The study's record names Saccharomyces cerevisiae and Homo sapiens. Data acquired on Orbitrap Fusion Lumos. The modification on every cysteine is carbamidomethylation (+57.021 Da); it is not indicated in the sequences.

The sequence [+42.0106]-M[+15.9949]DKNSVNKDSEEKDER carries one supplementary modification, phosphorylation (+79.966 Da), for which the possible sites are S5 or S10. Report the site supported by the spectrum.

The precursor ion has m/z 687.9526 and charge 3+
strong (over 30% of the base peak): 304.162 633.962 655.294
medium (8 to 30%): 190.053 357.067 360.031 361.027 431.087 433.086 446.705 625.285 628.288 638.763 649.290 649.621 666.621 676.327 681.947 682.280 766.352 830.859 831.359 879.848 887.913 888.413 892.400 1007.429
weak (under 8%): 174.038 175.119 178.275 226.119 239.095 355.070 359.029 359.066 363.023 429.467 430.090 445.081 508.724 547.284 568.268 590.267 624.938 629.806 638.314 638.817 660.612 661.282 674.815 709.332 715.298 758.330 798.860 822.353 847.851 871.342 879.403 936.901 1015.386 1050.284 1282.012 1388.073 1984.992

S5 fits y7(2+) at 446.705, y7 at 892.400 and y8 at 1007.429; the alternative, S10, fails to. Assigned site S5: [+42.0106]-M[+15.9949]DKNS[+79.9663]VNKDSEEKDER.

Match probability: 99%
Identified fragments:
  655.294 p-98(3+)
  304.162 y2
  831.359 b14-98(2+) M+1
  892.400 y7
  666.621 p-64(3+)
  766.352 y13-98(2+)
  1007.429 y8
  682.280 p-17(3+)
  879.848 b14(2+)
  888.413 y15-98(2+) M+1
  830.859 b14-98(2+)
  190.053 b1
  887.913 y15-98(2+)
  446.705 y7(2+)
  676.327 y5
  681.947 p-18(3+)
  625.285 y10(2+)
  709.332 y12-98(2+)
  871.342 b14-17(2+)
  547.284 y4
  936.901 y15(2+)
  568.268 y9(2+)
  624.938 y15(3+)
  674.815 y11(2+)
  175.119 y1